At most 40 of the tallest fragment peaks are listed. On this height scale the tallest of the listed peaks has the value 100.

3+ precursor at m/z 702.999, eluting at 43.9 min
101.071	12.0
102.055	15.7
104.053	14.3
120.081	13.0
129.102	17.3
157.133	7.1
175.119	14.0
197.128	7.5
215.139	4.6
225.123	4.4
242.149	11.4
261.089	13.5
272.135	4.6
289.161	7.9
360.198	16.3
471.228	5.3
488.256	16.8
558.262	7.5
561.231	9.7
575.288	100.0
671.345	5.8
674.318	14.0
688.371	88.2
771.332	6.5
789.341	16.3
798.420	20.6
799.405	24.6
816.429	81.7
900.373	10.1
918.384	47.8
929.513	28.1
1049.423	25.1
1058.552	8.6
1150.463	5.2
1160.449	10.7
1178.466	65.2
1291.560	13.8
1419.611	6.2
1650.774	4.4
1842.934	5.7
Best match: KMEGDLN(deam)EMEIQLSQANR (99%)
Calculated monoisotopic mass: 2105.9722 Da | Explained intensity: 91% | Observed mass: 2105.975 Da | Residues whose order the peaks leave open: K1-D5
What each peak is: {"y5": 575.288, "y6": 688.371, "y7": 816.429, "b10": 1178.466, "b8": 918.384, "y8": 929.513, "b9": 1049.423, "y7-NH3": 799.405, "y7-H2O": 798.420, "y4": 488.256, "b7": 789.341, "y3": 360.198, "imm E": 102.055, "imm M": 104.053, "b6": 674.318, "y1": 175.119, "b11": 1291.560, "int ME": 261.089, "imm Q": 101.071, "int IQ": 242.149, "b10-H2O": 1160.449, "b8-H2O": 900.373, "b5": 561.231, "y9": 1058.552, "y2": 289.161, "y5-NH3": 558.262, "b7-H2O": 771.332, "b12": 1419.611, "y6-NH3": 671.345, "y4-NH3": 471.228, "y2-NH3": 272.135}

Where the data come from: The sample derives from Mus musculus. Recorded for this sample: material: heart. Digestion enzyme: trypsin. Source instrument: Q Exactive.